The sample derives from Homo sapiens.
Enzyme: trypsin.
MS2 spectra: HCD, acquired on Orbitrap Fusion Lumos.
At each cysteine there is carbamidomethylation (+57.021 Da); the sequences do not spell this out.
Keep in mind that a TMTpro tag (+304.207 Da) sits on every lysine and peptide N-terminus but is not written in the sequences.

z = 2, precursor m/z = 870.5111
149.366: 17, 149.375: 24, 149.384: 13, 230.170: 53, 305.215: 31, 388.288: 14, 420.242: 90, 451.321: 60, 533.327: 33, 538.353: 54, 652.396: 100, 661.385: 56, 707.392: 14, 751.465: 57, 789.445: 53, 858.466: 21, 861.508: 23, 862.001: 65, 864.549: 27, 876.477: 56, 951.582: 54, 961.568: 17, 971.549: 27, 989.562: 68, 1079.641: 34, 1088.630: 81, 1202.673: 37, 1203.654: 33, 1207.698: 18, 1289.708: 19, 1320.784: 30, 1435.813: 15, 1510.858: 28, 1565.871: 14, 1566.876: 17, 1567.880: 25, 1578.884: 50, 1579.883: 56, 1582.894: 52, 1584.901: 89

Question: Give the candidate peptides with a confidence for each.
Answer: DLQQSLVNSK (confidence 99%)

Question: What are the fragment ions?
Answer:
ion	m/z
cleaved tag	305.215
b1+	420.242
y1+	451.321
b2+	533.327
y2+	538.353
y3+	652.396
b3+	661.385
y4+	751.465
b4+	789.445
b5-H2O+	858.466
precursor-H2O++	861.508
precursor-NH3++	862.001
y5+	864.549
b5+	876.477
y6+	951.582
a6+	961.568
b6-H2O+	971.549
b6+	989.562
y7+	1079.641
b7+	1088.630
b8+	1202.673
y8+	1207.698
b9+	1289.708
y9+	1320.784

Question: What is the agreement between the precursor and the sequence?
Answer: That is an error of +0.1 ppm, since the calculated m/z is 870.5110.

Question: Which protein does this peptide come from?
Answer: A-kinase anchor protein 9 (AKAP9, Q99996), residues 704 to 713.